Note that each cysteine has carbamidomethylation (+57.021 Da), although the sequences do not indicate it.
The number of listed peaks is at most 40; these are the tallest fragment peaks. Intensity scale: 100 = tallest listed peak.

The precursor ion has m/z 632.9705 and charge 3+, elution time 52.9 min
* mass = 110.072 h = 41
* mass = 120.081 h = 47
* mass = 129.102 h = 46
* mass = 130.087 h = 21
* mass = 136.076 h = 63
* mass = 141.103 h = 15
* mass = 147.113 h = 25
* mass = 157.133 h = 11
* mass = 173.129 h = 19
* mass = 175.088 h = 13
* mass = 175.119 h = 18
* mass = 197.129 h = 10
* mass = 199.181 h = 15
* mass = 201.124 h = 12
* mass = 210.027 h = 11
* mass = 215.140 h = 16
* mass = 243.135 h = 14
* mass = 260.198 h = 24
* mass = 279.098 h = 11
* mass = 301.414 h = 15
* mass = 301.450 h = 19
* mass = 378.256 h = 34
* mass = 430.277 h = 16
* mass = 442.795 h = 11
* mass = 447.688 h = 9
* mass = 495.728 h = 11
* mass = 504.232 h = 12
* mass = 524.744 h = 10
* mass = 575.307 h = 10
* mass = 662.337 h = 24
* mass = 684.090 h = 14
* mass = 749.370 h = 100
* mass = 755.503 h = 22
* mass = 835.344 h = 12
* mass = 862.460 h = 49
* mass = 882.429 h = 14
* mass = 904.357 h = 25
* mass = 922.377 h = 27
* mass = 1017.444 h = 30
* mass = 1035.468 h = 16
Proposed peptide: YDFHTGNSLISSGEEIK
Confidence in the match: 99%
Chemical formula: C83H125N21O30 | Monoisotopic mass: 1895.8901 Da | Precursor error: -0.2 ppm | Intensity explained: 69% | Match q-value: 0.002 | Source protein: Lysosomal alpha-glucosidase isoform X1 (gaa2, A0A8M3AXU8) | Protein positions: 805-821 | Taxon: Danio rerio | Precursor neutral mass: 1895.890 Da | Peptide ends: one end was not made by the enzyme | Residues the ladder does not order: Y1-D2, F3-N7, G13-E15
Annotation:
* mass = 110.072 h = 41 label = Imm-H
* mass = 120.081 h = 47 label = Imm-F
* mass = 129.102 h = 46 label = y1-H2O
* mass = 130.087 h = 21 label = y1-NH3
* mass = 136.076 h = 63 label = Imm-Y
* mass = 141.103 h = 15 label = unassigned
* mass = 147.113 h = 25 label = y1
* mass = 157.133 h = 11 label = unassigned
* mass = 173.129 h = 19 label = internal-SL-CO
* mass = 175.088 h = 13 label = unassigned
* mass = 175.119 h = 18 label = unassigned
* mass = 197.129 h = 10 label = unassigned
* mass = 199.181 h = 15 label = unassigned
* mass = 201.124 h = 12 label = internal-SL
* mass = 210.027 h = 11 label = unassigned
* mass = 215.140 h = 16 label = internal-EI-CO
* mass = 243.135 h = 14 label = internal-EI
* mass = 260.198 h = 24 label = y2
* mass = 279.098 h = 11 label = b2
* mass = 301.414 h = 15 label = unassigned
* mass = 301.450 h = 19 label = unassigned
* mass = 378.256 h = 34 label = unassigned
* mass = 430.277 h = 16 label = unassigned
* mass = 442.795 h = 11 label = unassigned
* mass = 447.688 h = 9 label = unassigned
* mass = 495.728 h = 11 label = unassigned
* mass = 504.232 h = 12 label = unassigned
* mass = 524.744 h = 10 label = unassigned
* mass = 575.307 h = 10 label = y5
* mass = 662.337 h = 24 label = y6
* mass = 684.090 h = 14 label = unassigned
* mass = 749.370 h = 100 label = y7
* mass = 755.503 h = 22 label = unassigned
* mass = 835.344 h = 12 label = b7
* mass = 862.460 h = 49 label = y8
* mass = 882.429 h = 14 label = unassigned
* mass = 904.357 h = 25 label = b8-H2O
* mass = 922.377 h = 27 label = b8
* mass = 1017.444 h = 30 label = b9-H2O
* mass = 1035.468 h = 16 label = b9

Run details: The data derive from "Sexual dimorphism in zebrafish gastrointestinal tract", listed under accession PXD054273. organism=Danio rerio. Digested with trypsin. Instrument: Q Exactive HF, HCD.